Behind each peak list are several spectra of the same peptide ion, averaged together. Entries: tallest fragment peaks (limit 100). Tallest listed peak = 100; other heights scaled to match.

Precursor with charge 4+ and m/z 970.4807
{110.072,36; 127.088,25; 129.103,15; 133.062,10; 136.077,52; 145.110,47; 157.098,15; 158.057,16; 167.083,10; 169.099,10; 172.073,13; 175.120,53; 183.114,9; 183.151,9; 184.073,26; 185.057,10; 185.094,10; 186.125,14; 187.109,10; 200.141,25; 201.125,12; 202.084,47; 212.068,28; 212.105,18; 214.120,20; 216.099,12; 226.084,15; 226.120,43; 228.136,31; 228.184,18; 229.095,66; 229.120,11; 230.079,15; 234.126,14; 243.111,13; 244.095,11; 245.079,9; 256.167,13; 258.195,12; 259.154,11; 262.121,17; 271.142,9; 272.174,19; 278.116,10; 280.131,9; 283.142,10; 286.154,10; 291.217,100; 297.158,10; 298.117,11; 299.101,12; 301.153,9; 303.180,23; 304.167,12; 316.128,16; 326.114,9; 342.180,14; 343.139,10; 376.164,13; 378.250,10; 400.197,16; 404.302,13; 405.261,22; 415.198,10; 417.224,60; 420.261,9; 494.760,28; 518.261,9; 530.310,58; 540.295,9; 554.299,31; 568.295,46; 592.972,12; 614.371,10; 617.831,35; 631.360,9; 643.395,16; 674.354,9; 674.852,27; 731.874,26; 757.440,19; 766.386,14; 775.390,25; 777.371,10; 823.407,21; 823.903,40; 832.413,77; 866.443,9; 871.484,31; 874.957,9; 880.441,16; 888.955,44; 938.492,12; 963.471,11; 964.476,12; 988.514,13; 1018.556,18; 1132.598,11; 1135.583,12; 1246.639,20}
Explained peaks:
mz,ion
145.110,cleaved tag
175.120,y1+
259.154,b1+
283.142,int. VNS-H2O
286.154,y2-NH3+
298.117,int. NNS-H2O
301.153,int. VNS
303.180,y2+
316.128,int. NNS
342.180,int. NNI
376.164,int. NNF
400.197,y3-NH3+
415.198,int. VNNS
417.224,y3+
494.760,b6++
530.310,y4+
568.295,b7++
617.831,b8++
643.395,y5+
674.852,b9++
731.874,b10++
757.440,y6+
766.386,b11-H2O++
775.390,b11++
823.407,b12-H2O++
823.903,b12-NH3++
832.413,b12++
871.484,y7+
880.441,b13-NH3++
888.955,b13++
938.492,b14++
988.514,b6+
1018.556,y8+
1132.598,y9+
1135.583,b7+
1246.639,y10+
First choice: [+144.1021]-NNDK[+144.1021]NNFVNNSNLVNSNVEDVNNFNNIINQR
Conf.: firm
Chemical formula: C156[13C]6H256N52[15N]2O57
Matched intensity: 45%
Bond coverage: 20 of 30
Order taken from the database: N2-N6, N15-V21

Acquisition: Biological source: Plasmodium falciparum. These are HCD spectra.